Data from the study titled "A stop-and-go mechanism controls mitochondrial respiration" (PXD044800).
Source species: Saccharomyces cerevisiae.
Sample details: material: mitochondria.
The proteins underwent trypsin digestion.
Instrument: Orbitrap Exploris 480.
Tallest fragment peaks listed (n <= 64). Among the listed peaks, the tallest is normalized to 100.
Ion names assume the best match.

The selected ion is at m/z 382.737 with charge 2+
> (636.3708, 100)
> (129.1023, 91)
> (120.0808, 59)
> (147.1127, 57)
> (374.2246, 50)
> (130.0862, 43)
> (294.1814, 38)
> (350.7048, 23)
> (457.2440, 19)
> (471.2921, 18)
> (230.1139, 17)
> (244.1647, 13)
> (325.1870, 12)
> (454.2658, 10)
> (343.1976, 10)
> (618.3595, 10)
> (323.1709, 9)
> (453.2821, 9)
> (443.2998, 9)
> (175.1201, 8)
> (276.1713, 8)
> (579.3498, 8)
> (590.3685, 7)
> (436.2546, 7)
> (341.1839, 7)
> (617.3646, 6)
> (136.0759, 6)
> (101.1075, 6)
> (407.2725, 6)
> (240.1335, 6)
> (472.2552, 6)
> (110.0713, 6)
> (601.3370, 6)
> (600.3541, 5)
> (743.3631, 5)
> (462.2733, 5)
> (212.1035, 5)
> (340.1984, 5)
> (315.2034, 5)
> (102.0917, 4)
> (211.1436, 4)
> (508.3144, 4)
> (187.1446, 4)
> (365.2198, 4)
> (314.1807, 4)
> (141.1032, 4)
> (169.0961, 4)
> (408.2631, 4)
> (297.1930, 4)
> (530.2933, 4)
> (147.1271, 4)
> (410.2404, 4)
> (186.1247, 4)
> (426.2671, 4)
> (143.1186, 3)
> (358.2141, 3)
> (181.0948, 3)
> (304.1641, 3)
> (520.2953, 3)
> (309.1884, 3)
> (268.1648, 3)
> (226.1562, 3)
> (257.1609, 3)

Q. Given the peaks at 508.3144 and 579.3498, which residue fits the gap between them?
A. Gap: 71.0354 | Match: alanine (A) | Residue mass: 71.0371

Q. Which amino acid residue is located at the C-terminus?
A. It is lysine (K).

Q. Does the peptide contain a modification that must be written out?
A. No modifications to list.

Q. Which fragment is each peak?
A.
m/z 147.1127: y1
m/z 294.1814: y2
m/z 508.3144: y4
m/z 579.3498: y5
m/z 636.3708: y6
m/z 186.1247: b2
m/z 257.1609: b3
m/z 471.2921: b5
m/z 618.3595: b6
m/z 129.1023: y1-H2O
m/z 130.0862: y1-NH3
m/z 276.1713: y2-H2O
m/z 169.0961: b2-NH3
m/z 240.1335: b3-NH3
m/z 340.1984: b4-H2O
m/z 341.1839: b4-NH3
m/z 453.2821: b5-H2O
m/z 454.2658: b5-NH3
m/z 600.3541: b6-H2O
m/z 601.3370: b6-NH3
m/z 101.1075: a1
m/z 443.2998: a5
m/z 590.3685: a6
m/z 374.2246: p-NH3^2+
m/z 212.1035: internal GAT-H2O
m/z 230.1139: internal GAT
m/z 343.1976: internal GATL
m/z 120.0808: immonium F

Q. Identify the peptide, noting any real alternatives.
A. KGATLFK (99%)

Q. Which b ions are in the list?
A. b2, b3, b5 and b6.

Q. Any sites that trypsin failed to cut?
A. Cleavage was missed after K1, for a total of 1.

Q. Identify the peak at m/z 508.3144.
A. You are looking at y4 at m/z 508.3144, which corresponds to the last 4 residues (TLFK), charge 1+.